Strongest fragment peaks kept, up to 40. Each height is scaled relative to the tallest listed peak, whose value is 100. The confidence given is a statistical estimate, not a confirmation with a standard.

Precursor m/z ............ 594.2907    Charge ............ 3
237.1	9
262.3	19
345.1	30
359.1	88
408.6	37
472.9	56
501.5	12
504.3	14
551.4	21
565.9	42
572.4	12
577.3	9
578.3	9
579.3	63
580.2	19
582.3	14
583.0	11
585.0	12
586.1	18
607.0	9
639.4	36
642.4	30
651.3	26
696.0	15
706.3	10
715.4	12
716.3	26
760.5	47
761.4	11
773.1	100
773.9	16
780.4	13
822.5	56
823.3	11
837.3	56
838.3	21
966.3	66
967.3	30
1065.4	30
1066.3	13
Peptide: HVDNLHVEGEFIESR
Assignment confidence: 0.99
Modified residues: none
Molecular formula: C77H117N23O26
Calculated mass: 1779.8540 Da
Precursor error: -2.1 ppm
Backbone bonds with an ion: 12 of 14
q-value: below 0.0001
Protein: Titin (BEMITA_LOCUS10441, A0A9P0CAV9)
Position in protein: 4080-4094
Taxon: Bemisia tabaci
Peak assignments:
- 237.1: b2
- 262.3: y2
- 359.1: b6^2
- 408.6: b7^2
- 472.9: b8^2
- 504.3: y4
- 551.4: a5
- 565.9: b10^2
- 579.3: b5
- 580.2: b5+i
- 639.4: b11^2
- 651.3: y5
- 696.0: b12^2
- 706.3: y12-18^2
- 715.4: y12^2
- 716.3: b6
- 760.5: b13^2
- 773.1: y13^2
- 780.4: y6
- 822.5: y14^2
- 837.3: y7
- 838.3: y7+i
- 966.3: y8
- 967.3: y8+i
- 1065.4: y9
- 1066.3: y9+i

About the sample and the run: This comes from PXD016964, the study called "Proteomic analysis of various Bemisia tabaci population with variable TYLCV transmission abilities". Origin (species): Bemisia tabaci. Recorded for this sample: material: whole adult insects; medium: cotton seedlings. The sample was digested using trypsin. Mass spectrometer used: LTQ Orbitrap Velos. MS2 resolution: low (0.5 m/z tolerance).